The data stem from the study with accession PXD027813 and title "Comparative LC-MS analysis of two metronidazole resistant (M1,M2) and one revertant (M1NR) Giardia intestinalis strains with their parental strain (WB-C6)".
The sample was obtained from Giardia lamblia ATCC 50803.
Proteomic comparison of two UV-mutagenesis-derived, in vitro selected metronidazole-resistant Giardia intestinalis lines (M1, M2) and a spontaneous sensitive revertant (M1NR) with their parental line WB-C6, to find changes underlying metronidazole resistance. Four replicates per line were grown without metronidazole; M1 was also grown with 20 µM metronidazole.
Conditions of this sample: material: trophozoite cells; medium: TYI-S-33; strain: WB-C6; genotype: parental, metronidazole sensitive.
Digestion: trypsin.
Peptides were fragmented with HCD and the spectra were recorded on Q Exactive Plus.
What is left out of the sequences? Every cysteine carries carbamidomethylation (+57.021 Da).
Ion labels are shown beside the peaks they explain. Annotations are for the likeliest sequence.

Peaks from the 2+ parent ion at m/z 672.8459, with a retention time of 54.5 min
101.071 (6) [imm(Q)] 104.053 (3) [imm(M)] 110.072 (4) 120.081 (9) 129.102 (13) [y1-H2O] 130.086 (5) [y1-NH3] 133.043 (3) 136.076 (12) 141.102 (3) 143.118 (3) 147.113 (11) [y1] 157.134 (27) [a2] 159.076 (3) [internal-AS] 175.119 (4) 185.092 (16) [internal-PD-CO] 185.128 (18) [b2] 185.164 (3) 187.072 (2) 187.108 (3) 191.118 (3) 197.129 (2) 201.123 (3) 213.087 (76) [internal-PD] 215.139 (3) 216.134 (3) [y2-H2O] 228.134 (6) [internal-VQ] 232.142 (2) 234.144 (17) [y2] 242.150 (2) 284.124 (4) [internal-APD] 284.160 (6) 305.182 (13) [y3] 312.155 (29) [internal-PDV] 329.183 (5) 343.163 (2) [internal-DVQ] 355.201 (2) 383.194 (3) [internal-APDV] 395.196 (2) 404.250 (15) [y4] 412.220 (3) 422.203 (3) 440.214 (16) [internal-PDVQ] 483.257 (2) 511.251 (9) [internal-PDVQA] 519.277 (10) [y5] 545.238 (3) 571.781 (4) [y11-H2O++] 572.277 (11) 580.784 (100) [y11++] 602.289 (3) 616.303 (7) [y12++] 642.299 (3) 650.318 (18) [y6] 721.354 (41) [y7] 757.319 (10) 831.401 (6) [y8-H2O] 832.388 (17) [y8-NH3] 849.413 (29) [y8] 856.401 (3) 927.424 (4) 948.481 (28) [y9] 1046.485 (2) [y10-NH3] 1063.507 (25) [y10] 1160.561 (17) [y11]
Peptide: LAPDVQAMDVASK
Confidence: 0.99
Calculated monoisotopic mass: 1343.6755 Da; Share of listed intensity explained: 83%; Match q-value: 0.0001; Protein: Ribosomal protein L23A (GL50803_007870, A8BMP6); Species: Giardia intestinalis; Order not shown by the fragments: none